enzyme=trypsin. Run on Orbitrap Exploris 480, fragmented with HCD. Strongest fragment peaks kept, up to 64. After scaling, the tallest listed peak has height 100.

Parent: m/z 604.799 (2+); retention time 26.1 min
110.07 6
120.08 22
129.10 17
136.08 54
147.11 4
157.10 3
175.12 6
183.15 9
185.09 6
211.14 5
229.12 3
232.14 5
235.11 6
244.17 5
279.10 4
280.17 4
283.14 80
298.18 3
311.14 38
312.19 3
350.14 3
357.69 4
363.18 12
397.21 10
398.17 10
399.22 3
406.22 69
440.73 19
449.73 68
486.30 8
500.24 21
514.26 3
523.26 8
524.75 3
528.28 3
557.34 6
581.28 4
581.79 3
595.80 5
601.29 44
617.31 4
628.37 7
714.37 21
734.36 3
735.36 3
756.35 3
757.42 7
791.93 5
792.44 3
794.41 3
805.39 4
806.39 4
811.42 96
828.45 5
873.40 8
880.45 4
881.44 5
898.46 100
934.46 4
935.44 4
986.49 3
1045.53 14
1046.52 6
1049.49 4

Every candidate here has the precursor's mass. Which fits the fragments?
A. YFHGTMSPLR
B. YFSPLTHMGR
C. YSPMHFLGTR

Best fit: B
The b and y ions that match come to 6 for A, 15 for B and 3 for C.

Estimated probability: 0.99
Annotation: 110.07 -> imm H | 120.08 -> imm F | 136.08 -> imm Y | 157.10 -> int(SP-CO) | 175.12 -> y1 | 183.15 -> int(PL-CO) | 185.09 -> int(SP) | 211.14 -> int(PL) | 232.14 -> y2 | 235.11 -> int(FS) | 280.17 -> int(SPL-H2O) | 283.14 -> a2 | 298.18 -> int(SPL) | 311.14 -> b2 | 312.19 -> int(PLT) | 357.69 -> y6++ | 363.18 -> y3 | 397.21 -> y7-H2O++ | 398.17 -> b3 | 399.22 -> int(SPLT) | 406.22 -> y7++ | 440.73 -> y8-H2O++ | 449.73 -> y8++ | 500.24 -> y4 | 514.26 -> y9-H2O++ | 523.26 -> y9++ | 595.80 -> p-H2O++ | 601.29 -> y5 | 714.37 -> y6 | 794.41 -> y7-NH3 | 811.42 -> y7 | 880.45 -> y8-H2O | 881.44 -> y8-NH3 | 898.46 -> y8 | 1045.53 -> y9
Probable co-eluting peptide: SGQKVEDELAEAAPLTR (3+), giving 486.30 -> y4 | 557.34 -> y5 | 628.37 -> y6 | 757.42 -> y7 | 828.45 -> y8 | 873.40 -> b8